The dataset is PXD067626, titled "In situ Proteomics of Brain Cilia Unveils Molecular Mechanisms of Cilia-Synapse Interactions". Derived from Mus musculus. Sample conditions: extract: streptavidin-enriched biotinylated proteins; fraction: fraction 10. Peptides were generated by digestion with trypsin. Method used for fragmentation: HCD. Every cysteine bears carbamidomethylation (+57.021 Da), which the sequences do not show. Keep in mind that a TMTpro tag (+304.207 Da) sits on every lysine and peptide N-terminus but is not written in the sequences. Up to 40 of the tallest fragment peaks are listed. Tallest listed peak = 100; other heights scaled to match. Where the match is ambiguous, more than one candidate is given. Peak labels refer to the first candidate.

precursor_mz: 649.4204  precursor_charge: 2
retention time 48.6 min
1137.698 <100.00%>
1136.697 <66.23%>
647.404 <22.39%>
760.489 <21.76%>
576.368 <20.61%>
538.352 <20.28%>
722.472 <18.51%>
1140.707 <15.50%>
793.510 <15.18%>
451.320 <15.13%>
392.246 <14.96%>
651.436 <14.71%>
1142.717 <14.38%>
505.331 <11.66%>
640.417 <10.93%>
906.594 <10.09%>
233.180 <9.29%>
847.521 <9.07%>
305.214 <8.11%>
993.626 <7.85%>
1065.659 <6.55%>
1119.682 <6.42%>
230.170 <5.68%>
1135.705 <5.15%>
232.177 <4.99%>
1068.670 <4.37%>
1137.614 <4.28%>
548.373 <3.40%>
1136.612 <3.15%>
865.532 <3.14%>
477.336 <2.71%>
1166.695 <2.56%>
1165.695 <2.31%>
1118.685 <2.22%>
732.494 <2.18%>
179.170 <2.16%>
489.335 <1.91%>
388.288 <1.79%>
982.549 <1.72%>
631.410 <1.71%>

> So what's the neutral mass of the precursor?
Taking the proton mass 1.00728 off the m/z and then multiplying by 2 gives 1296.826 Da.

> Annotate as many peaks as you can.
b4 at 647.404 | b5 at 760.489 | b3 at 576.368 | y2 at 538.352 | y4 at 722.472 | y5 at 793.510 | y1 at 451.320 | b1 at 392.246 | y3 at 651.436 | b2 at 505.331 | precursor-H2O++ at 640.417 | y6 at 906.594 | b6 at 847.521 | cleaved tag at 305.214 | a3 at 548.373 | a2 at 477.336 | a5 at 732.494

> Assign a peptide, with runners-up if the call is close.
1. SLAALSK	0.99

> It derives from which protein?
Cytoplasmic dynein 2 heavy chain 1 (Dync2h1, Q45VK7), residues 4092 to 4098.

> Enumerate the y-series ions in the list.
y1, y2, y3, y4, y5 and y6.

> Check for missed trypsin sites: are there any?
No missed cleavages.

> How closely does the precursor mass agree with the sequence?
The expected m/z is 649.4204, making the error 0.0 ppm.